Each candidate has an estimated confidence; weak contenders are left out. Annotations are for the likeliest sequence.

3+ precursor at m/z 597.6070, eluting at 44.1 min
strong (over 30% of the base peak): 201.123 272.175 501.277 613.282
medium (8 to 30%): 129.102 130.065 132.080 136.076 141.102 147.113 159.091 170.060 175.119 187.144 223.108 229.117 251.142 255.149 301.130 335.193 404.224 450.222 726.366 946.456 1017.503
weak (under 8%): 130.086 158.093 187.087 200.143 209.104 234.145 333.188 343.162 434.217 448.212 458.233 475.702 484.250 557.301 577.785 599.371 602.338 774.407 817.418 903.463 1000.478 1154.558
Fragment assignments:
y1 +R	175.119
y3 +SA	333.188
y4 +A	404.224
y5 +P	501.277
y5^2	251.142
y8 +TNT	817.418
y9 +E	946.456
y10 +A	1017.503
y11 +H	1154.558
y11^2	577.785
b2 +DL	229.117
b3 +N	343.162
y1-NH3	158.093
y5-NH3	484.250
y10-NH3	1000.478
a2	201.123
internal HA	209.104
internal YH	301.130
imm Y	136.076
Match: DLNMYHAETNTPASAR [0.99]
Mods: none | Calculated mass: 1789.8053 Da | Error: -3.4 ppm | Matched intensity: 49% | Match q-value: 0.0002 | Order taken from the database: D1-L2, M4-Y5, T9-T11, S14-A15

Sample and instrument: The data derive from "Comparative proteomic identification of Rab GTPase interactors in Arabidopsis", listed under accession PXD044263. The sample was taken from Arabidopsis thaliana. Experimental condition: strain: Col-0; material: roots; treatment: naphthyl acetic acid; dose: 5 µM; time: 3 days after treatment (17 days growth); medium: 0.3x Murashige and Skoog, 1% sucrose, liquid; extract: anti-GFP co-immunoprecipitation of crosslinked microsomes. The peptides come from proteins digested with trypsin. MS used: Q Exactive.